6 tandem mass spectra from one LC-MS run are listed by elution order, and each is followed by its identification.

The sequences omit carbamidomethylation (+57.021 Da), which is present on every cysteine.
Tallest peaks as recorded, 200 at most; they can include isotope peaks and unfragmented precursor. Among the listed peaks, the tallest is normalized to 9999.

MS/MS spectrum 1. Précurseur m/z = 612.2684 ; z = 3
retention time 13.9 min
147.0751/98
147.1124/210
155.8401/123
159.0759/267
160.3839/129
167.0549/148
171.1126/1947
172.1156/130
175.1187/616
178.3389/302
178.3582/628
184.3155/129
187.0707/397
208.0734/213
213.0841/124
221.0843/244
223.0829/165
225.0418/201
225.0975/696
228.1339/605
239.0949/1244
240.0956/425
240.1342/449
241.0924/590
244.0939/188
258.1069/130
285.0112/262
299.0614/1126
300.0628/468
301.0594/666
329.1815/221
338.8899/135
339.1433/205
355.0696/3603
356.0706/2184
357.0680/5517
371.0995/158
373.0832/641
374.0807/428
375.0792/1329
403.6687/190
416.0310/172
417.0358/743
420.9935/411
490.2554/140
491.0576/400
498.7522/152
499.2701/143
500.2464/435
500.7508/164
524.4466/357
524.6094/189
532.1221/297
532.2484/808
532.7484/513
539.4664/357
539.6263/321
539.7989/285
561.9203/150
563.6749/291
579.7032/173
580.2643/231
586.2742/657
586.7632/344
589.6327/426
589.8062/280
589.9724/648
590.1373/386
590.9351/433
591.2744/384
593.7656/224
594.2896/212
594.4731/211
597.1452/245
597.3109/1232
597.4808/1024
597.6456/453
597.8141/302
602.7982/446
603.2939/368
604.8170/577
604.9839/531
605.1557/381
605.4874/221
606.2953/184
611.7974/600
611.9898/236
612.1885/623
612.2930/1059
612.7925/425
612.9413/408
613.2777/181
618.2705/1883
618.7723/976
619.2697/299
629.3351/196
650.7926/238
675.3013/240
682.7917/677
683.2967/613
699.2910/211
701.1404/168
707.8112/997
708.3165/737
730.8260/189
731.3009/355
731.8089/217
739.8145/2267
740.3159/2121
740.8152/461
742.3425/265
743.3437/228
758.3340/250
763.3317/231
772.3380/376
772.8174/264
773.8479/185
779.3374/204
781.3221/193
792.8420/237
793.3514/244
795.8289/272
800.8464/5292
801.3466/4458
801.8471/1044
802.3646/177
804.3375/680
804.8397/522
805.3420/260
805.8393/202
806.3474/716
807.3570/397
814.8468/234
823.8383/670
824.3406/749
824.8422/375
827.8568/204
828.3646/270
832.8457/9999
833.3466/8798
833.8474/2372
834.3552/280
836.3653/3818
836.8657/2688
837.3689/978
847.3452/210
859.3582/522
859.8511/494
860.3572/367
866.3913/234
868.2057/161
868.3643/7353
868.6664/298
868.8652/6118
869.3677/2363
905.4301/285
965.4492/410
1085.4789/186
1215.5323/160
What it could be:
* VAGENEGDRTPEEM(+15.99)ER	very high, 99%
Cleavages seen: 9 of 15 | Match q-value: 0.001 | Order taken from the database: G7-D8, R9-T10, P11-E15
Peak assignments:
y_14 2+ 832.8457
y_14 2+ isotope 833.3466
y_15 2+ 868.3643
y_15 2+ isotope 868.8652
y_14-CH4SO 2+ 800.8464
y_14-CH4SO 2+ isotope 801.3466
y_15-CH4SO 2+ 836.3653
y_15-CH4SO 2+ isotope 836.8657
y_14 2+ 2nd isotope 833.8474
y_15 2+ 2nd isotope 869.3677
y_12 2+ 739.8145
y_12 2+ isotope 740.3159
b_2 171.1126
y_10 2+ 618.2705
y_14-CH4SO 2+ 2nd isotope 801.8471
y_12-CH4SO 2+ 707.8112
y_15-CH4SO 2+ 2nd isotope 837.3689
y_10 2+ isotope 618.7723
y_8 2+ 532.2484
y_14-NH3 2+ 824.3406
y_12-CH4SO 2+ isotope 708.3165
y_6 806.3474
y_13 2+ 804.3375
y_11 2+ 682.7917
y_14-H2O 2+ 823.8383
y_10-CH4SO 2+ 586.2742
y_1 175.1187
y_11 2+ isotope 683.2967
b_3 228.1339
y_13 2+ isotope 804.8397
y_15-H2O 2+ 859.3582
y_8 2+ isotope 532.7484
y_12 2+ 2nd isotope 740.8152
y_8-CH4SO 2+ 500.2464
prec-CH4SO 3+ 590.9351
y_6 isotope 807.3570
prec-CH4SO 3+ isotope 591.2744
y_13-CH4SO 2+ 772.3380
y_14-NH3 2+ isotope 824.8422
y_12-NH3 2+ 731.3009
y_10 2+ 2nd isotope 619.2697
y_14 2+ 3rd isotope 834.3552
y_13-NH3 2+ 795.8289
y_6-CH4SO 742.3425
y_13 2+ 2nd isotope 805.3420
y_11-CH4SO 2+ 650.7926
y_6-CH4SO isotope 743.3437
y_12-NH3 2+ isotope 731.8089
y_13 2+ 3rd isotope 805.8393
y_6 2+ 403.6687
y_8-CH4SO 2+ isotope 500.7508
internal-AGE 258.1069
b_2 isotope 172.1156

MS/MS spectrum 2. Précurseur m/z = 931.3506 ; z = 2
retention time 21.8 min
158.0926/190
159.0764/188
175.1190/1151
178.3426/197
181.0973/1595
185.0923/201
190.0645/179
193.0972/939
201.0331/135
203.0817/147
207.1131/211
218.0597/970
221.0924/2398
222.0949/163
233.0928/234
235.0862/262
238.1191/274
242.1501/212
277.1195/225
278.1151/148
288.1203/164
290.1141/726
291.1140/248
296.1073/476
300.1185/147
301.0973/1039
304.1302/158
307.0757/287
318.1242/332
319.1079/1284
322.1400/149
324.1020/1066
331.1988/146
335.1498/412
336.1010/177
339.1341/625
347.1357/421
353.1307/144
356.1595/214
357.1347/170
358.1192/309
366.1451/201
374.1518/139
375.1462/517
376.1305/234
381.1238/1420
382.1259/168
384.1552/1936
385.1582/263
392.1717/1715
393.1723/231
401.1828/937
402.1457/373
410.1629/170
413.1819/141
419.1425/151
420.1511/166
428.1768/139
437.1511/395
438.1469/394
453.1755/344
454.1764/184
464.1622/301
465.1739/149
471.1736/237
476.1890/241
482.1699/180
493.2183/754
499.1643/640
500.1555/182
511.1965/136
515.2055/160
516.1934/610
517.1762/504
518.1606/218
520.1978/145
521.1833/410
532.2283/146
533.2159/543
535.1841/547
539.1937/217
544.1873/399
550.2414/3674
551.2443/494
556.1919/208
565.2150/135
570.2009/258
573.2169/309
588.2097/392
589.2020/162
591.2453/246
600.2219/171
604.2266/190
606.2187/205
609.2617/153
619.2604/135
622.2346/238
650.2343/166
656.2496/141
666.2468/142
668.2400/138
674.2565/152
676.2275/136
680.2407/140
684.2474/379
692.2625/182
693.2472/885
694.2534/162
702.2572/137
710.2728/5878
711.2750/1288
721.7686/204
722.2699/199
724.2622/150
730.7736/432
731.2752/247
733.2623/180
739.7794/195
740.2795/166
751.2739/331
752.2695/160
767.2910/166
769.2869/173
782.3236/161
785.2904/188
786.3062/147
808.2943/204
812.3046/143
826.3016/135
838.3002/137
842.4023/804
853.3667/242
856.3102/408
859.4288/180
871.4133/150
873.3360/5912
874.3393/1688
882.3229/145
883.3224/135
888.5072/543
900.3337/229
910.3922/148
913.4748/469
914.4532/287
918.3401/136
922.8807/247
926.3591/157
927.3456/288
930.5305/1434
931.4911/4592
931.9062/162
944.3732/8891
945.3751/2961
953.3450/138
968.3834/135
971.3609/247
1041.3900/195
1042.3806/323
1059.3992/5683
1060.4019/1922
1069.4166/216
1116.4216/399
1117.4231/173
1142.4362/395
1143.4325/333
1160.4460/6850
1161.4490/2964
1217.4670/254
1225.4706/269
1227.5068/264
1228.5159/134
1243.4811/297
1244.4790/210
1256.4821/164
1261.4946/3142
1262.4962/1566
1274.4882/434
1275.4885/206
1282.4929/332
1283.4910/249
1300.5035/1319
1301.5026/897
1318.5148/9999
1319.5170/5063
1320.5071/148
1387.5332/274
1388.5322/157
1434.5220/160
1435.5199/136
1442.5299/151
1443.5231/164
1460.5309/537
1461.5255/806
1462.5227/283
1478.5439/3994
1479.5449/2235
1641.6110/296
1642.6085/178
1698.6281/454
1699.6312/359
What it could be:
* YGYCGTTDAYCGTGCR	very high, 99%
Cleavages seen: 15 of 15 | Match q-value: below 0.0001 | Order taken from the database: none
Peak assignments:
y_12 1318.5148
y_8 944.3732
y_10 1160.4460
y_7 873.3360
y_6 710.2728
y_9 1059.3992
y_12 isotope 1319.5170
y_13 1478.5439
y_5 550.2414
y_11 1261.4946
y_10 isotope 1161.4490
y_8 isotope 945.3751
b_2 221.0924
y_13 isotope 1479.5449
b_3 384.1552
y_9 isotope 1060.4019
y_3 392.1717
y_7 isotope 874.3393
y_11 isotope 1262.4962
internal-GYC 381.1238
y_12-H2O 1300.5035
y_6 isotope 711.2750
internal-CGT 319.1079
y_1 175.1190
internal-YC 324.1020
internal-CGT-H2O 301.0973
internal-CG 218.0597
a_2 193.0972
y_12-H2O isotope 1301.5026
y_6-NH3 693.2472
y_13-NH3 1461.5255
y_4 493.2183
a_4 516.1934
y_5-NH3 533.2159
y_13-H2O 1460.5309
y_3-NH3 375.1462
y_5 isotope 551.2443
internal-YC-CO 296.1073
y_15 1698.6281
y_13-H2O 2+ 730.7736
y_2 335.1498
y_7-NH3 856.3102
b_4 544.1873
y_10-H2O 1142.4362
internal-GYCG 438.1469
b_6-H2O 684.2474
y_15 isotope 1699.6312
y_10-H2O isotope 1143.4325
y_2-NH3 318.1242
y_9-NH3 1042.3806
y_11-H2O 1243.4811
y_14 1641.6110
y_8-NH3 927.3456
y_13-NH3 isotope 1462.5227
b_3 isotope 385.1582
b_9-H2O 971.3609
y_13-H2O 2+ isotope 731.2752
y_4-NH3 476.1890
internal-CGTG 376.1305
y_3 isotope 393.1723
a_3 356.1595
y_11-H2O isotope 1244.4790
b_3-H2O 366.1451
y_13 2+ 739.7794
y_9-H2O 1041.3900
y_1-NH3 158.0926
internal-GT 159.0764
b_7-H2O 785.2904
y_6-H2O 692.2625
internal-YCGT 482.1699
internal-CG-CO 190.0645
y_14 isotope 1642.6085
internal-GYC isotope 382.1259
y_13 2+ isotope 740.2795
internal-TDA 288.1203
b_2 isotope 222.0949
y_6-NH3 isotope 694.2534
y_8-H2O 926.3591
a_6 674.2565
b_2-H2O 203.0817
y_5-H2O 532.2283
y_14-H2O 2+ 812.3046
b_6 702.2572

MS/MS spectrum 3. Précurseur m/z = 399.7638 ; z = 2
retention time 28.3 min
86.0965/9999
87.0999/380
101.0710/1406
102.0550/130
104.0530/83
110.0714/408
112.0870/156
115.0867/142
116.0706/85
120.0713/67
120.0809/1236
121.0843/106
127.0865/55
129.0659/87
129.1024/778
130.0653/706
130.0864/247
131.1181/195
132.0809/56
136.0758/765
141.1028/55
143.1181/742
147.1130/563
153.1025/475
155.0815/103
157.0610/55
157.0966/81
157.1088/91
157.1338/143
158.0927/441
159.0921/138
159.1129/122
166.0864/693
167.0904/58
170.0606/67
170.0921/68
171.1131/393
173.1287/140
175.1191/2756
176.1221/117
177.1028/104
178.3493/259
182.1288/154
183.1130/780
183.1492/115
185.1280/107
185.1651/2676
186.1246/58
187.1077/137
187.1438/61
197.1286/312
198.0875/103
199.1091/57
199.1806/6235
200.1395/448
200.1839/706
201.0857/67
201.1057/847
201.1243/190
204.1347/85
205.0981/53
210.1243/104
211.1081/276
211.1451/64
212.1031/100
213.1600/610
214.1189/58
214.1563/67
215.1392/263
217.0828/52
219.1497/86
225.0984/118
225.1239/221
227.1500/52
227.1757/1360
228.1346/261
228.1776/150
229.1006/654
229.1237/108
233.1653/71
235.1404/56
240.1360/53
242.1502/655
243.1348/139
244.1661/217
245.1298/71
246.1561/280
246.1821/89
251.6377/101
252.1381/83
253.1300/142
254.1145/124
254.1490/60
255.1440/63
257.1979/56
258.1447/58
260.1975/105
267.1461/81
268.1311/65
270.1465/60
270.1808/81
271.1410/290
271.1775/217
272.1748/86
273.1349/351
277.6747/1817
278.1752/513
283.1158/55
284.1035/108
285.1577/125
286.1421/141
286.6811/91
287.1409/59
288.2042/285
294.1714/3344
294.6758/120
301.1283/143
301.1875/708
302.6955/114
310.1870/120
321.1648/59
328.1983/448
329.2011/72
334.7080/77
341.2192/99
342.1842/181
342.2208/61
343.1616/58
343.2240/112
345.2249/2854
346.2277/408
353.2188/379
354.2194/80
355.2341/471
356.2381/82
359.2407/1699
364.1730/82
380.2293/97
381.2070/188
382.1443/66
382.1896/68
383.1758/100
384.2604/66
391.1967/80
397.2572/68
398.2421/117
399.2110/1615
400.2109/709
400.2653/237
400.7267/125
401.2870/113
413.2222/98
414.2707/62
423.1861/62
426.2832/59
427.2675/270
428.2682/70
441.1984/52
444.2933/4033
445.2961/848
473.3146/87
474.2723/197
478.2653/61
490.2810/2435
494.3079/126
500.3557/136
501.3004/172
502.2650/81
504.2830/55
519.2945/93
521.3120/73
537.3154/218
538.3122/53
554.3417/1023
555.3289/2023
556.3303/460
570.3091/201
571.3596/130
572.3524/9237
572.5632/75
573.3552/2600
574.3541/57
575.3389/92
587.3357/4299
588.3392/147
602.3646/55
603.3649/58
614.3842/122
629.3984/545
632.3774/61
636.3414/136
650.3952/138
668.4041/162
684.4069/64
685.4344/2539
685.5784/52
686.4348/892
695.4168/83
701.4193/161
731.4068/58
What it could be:
* LLQVGIR	very high, 99%
Cleavages seen: 6 of 6 | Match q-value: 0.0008 | Order taken from the database: none
Peak assignments:
imm(L/I) 86.0965
y_5 572.3524
a_2 199.1806
y_4 444.2933
y_3 345.2249
y_1 175.1191
y_5 isotope 573.3552
y_6 685.4344
y_5-NH3 555.3289
imm(Q) 101.0710
b_2 227.1757
y_6 isotope 686.4348
y_4 isotope 445.2961
internal-VG-CO 129.1024
internal-GI-CO 143.1181
a_2 isotope 200.1839
internal-LQ 242.1502
b_3 355.2341
y_5-NH3 isotope 556.3303
y_3-NH3 328.1983
internal-QV-CO 200.1395
y_1-NH3 158.0927
y_3 isotope 346.2277
internal-GI 171.1131
imm(L/I) isotope 87.0999
y_2 288.2042
y_4-NH3 427.2675
internal-QV 228.1346
y_2-NH3 271.1775
y_6-NH3 668.4041
imm(R-NH3) 112.0870
b_2 isotope 228.1776
internal-QVG 285.1577
internal-LQVG 398.2421
y_1 isotope 176.1221
y_6 2+ 343.2240
internal-LQV 341.2192
y_5 2+ 286.6811
y_1-H2O 157.1088
b_3 isotope 356.2381
internal-VG 157.0966
internal-VGI 270.1808
y_6-NH3 2+ 334.7080
y_3-NH3 isotope 329.2011
y_4-NH3 isotope 428.2682
internal-LQ-CO 214.1563
y_4-H2O 426.2832
y_5 2nd isotope 574.3541
Probable co-eluting peptide: VSLSLPGK, charge 2, m/z 400.75; its peaks: y_1 147.1130, b_2 187.1077, y_2 204.1347, y_3 301.1875, y_4 414.2707, y_5 501.3004, y_6 614.3842, y_7 701.4193

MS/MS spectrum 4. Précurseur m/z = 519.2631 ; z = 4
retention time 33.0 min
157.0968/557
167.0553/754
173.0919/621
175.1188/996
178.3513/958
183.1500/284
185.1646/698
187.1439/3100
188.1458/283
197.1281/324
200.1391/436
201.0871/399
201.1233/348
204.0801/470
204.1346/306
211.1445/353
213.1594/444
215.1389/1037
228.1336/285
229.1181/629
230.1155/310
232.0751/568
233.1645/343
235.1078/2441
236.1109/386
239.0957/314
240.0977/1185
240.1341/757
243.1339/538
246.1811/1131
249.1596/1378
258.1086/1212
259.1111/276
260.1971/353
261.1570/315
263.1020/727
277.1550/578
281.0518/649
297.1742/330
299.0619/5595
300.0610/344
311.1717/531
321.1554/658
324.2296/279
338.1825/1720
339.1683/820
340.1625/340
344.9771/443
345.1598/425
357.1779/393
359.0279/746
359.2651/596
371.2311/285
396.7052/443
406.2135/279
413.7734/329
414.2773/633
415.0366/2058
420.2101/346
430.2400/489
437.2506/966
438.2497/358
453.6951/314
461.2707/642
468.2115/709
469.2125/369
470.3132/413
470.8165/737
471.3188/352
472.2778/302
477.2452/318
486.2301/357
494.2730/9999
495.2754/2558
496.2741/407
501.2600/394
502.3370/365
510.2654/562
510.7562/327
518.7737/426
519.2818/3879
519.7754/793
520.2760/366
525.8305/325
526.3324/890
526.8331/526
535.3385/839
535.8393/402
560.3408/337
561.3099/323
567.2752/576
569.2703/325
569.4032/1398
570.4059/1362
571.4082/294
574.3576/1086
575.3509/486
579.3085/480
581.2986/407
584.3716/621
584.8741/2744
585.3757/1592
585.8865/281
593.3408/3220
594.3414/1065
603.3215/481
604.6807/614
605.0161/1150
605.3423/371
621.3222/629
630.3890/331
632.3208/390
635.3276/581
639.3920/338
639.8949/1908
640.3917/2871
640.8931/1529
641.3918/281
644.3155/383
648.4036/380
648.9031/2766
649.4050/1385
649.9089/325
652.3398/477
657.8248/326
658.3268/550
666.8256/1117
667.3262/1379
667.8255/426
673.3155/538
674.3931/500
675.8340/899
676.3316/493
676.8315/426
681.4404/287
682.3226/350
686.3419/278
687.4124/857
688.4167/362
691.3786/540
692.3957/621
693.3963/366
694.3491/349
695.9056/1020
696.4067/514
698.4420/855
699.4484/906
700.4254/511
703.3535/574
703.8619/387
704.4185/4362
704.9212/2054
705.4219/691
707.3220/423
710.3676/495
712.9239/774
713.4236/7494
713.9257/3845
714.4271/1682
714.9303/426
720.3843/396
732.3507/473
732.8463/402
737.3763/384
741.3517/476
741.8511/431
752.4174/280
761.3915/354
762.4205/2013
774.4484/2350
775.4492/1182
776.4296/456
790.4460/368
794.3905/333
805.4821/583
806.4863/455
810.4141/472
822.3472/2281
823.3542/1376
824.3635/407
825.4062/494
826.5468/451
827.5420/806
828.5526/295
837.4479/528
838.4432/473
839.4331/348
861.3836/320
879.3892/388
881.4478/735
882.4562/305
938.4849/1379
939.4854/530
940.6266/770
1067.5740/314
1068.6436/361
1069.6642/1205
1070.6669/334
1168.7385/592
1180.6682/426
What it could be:
* EKNNTEYKLETMVGVYR	high, 90%
Cleavages seen: 8 of 16 | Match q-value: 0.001 | Order taken from the database: E1-N4, T5-Y7, K8-T11
Peak assignments:
y_4 494.2730
y_5 593.3408
y_4 isotope 495.2754
b_4-NH3 2+ 235.1078
y_2 338.1825
b_11-H2O 2+ isotope 667.3262
b_11-H2O 2+ 666.8256
y_5 isotope 594.3414
y_1 175.1188
y_3 437.2506
b_11 2+ 675.8340
b_2-H2O 240.1341
y_2-NH3 321.1554
b_11 2+ isotope 676.3316
b_12 2+ 741.3517
b_12-H2O 2+ 732.3507
b_12 2+ isotope 741.8511
b_11 2+ 2nd isotope 676.8315
b_11-H2O 2+ 2nd isotope 667.8255
y_4 2nd isotope 496.2741
b_12-H2O 2+ isotope 732.8463
b_7 879.3892
y_3 isotope 438.2497
b_4 486.2301
y_5 2+ 297.1742
b_5-H2O 569.2703
y_4-NH3 477.2452
internal-KLET 472.2778
internal-KLE 371.2311
Probable co-eluting peptide: GAEQVELKEPILVK, charge 3, m/z 518.30; its peaks: y_2 246.1811, b_3 258.1086, y_3 359.2651, y_5 569.4032, y_6 698.4420

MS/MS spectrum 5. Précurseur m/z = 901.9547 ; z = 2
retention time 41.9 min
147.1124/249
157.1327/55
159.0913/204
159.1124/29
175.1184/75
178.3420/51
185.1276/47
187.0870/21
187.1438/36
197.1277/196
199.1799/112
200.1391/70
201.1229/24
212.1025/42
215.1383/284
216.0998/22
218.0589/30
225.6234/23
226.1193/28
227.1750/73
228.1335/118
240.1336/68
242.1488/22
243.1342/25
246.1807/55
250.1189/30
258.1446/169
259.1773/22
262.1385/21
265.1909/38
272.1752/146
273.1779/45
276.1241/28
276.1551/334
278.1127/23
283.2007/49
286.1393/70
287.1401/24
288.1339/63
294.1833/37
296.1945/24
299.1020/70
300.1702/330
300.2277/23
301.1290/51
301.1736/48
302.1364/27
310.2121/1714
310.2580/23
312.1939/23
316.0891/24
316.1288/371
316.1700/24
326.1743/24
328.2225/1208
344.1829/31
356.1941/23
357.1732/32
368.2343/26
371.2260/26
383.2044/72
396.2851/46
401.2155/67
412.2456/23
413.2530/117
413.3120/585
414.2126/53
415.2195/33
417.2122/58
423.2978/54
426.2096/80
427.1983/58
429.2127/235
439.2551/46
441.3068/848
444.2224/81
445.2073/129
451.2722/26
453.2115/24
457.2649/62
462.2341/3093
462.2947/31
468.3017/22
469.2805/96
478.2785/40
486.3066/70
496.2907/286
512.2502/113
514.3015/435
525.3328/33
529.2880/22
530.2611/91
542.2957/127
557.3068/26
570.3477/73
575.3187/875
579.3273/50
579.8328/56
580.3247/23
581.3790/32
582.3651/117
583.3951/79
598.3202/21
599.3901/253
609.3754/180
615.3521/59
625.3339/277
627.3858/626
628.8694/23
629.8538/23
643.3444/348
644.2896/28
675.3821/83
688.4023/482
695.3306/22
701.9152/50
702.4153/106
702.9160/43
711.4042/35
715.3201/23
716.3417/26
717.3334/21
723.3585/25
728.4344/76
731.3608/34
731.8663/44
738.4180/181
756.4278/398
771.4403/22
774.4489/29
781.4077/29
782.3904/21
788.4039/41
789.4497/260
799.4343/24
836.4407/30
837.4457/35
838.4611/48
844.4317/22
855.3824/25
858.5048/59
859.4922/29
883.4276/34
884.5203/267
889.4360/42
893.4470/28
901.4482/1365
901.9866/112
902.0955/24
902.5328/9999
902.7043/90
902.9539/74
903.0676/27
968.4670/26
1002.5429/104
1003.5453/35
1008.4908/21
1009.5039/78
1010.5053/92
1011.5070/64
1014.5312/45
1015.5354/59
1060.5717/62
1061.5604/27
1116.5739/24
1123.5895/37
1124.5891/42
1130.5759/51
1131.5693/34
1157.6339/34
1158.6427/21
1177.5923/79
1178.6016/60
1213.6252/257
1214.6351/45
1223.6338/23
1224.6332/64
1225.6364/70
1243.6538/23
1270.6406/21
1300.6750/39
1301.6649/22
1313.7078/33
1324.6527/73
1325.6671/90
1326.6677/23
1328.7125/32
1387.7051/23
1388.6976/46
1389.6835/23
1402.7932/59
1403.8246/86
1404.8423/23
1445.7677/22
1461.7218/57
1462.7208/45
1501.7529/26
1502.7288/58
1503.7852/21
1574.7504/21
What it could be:
* AIGCTSPNPMVGCVIVK	high, 90%
Cleavages seen: 10 of 16 | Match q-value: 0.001 | Order taken from the database: A1-I2, C4-T5, P9-M10, G12-I15
Peak assignments:
y_4-NH3 441.3068
y_11 1213.6252
y_1 147.1124
y_9 1002.5429
y_6 675.3821
y_2 246.1807
a_2 157.1327
b_2 185.1276
y_11 isotope 1214.6351
y_12 1300.6750
y_9 isotope 1003.5453
y_7 774.4489
y_10 1116.5739
b_3 242.1488

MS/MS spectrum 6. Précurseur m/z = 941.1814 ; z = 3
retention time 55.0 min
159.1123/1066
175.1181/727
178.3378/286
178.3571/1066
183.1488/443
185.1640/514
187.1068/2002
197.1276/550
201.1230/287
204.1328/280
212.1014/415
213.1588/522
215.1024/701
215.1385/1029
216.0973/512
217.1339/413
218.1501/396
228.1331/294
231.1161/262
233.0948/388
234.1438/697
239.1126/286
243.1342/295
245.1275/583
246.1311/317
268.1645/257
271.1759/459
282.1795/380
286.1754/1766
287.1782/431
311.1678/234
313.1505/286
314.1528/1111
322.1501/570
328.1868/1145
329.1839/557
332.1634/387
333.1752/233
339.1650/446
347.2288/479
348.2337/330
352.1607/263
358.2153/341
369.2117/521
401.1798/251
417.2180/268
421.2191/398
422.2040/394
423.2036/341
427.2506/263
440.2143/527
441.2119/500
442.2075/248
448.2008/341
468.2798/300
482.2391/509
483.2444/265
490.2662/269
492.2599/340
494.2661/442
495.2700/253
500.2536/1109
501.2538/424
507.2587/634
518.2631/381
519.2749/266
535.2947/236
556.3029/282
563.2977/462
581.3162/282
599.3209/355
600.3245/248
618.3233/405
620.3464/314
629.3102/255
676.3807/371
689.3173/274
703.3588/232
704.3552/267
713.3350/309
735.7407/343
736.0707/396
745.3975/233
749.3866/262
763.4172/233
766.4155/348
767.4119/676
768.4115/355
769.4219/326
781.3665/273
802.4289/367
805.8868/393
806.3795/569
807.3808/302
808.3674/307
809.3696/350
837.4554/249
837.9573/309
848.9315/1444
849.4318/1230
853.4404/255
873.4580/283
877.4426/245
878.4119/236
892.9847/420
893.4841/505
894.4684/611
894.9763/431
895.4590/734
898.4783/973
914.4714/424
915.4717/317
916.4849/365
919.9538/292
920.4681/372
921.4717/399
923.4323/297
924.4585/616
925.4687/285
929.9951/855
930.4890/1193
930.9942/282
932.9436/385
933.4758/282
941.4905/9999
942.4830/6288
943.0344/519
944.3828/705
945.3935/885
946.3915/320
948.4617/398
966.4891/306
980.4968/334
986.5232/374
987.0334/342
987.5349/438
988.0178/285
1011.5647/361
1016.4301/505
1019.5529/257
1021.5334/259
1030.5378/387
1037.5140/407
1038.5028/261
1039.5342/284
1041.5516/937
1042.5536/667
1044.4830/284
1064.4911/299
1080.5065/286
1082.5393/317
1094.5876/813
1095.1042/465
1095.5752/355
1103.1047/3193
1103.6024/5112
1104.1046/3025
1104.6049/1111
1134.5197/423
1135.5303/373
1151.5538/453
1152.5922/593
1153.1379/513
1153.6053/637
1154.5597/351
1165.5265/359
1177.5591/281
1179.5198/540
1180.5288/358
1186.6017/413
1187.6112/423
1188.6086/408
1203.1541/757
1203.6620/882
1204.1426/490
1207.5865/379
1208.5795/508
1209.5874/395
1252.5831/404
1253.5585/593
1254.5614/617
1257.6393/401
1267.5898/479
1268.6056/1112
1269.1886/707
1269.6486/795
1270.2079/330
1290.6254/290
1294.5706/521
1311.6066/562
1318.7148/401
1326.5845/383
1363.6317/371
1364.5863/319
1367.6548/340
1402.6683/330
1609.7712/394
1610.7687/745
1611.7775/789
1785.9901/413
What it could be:
* SVVMTVPSHVASGLLRPLSESAANALSK	high, 90%
Cleavages seen: 9 of 27 | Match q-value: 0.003 | Order taken from the database: S1-V2, P7-V10, A11-R16, P17-A25, S27-K28
Peak assignments:
y_22 2+ isotope 1103.6024
y_22 2+ 1103.1047
y_22 2+ 2nd isotope 1104.1046
b_2 187.1068
b_3 286.1754
internal-VMT-H2O 314.1528
y_22 2+ 3rd isotope 1104.6049
b_5-H2O 500.2536
a_2 159.1123
y_24 2+ isotope 1203.6620
y_22-NH3 2+ 1094.5876
y_24 2+ 1203.1541
y_2 234.1438
internal-PSH 322.1501
y_7-NH3 2+ 329.1839
internal-ASG 216.0973
y_18 2+ isotope 893.4841
y_3 347.2288
b_3 isotope 287.1782
b_5-H2O isotope 501.2538
y_12 1187.6112
y_18 2+ 892.9847
y_12 isotope 1188.6086
b_9-H2O isotope 921.4717
internal-VPSH 421.2191
internal-VMT 332.1634
b_5 518.2631
b_9-H2O 920.4681
b_6-H2O 599.3209
y_4-NH3 2+ 201.1230
a_5 490.2662
b_4 417.2180
b_10 2+ 519.2749
b_3-H2O 268.1645
b_6-H2O isotope 600.3245
Probable co-eluting peptide: HTGPGILSMANAGPNTNGSQFFICTVK, charge 3, m/z 940.46; its peaks: b_2 239.1126, y_4 507.2587, y_6 767.4119, y_7 914.4714, b_13 1207.5865

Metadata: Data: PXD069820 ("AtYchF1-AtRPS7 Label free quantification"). Organism: Arabidopsis thaliana. The digestion used trypsin. The measurements used Orbitrap Fusion Lumos as the mass spectrometer and HCD for fragmentation.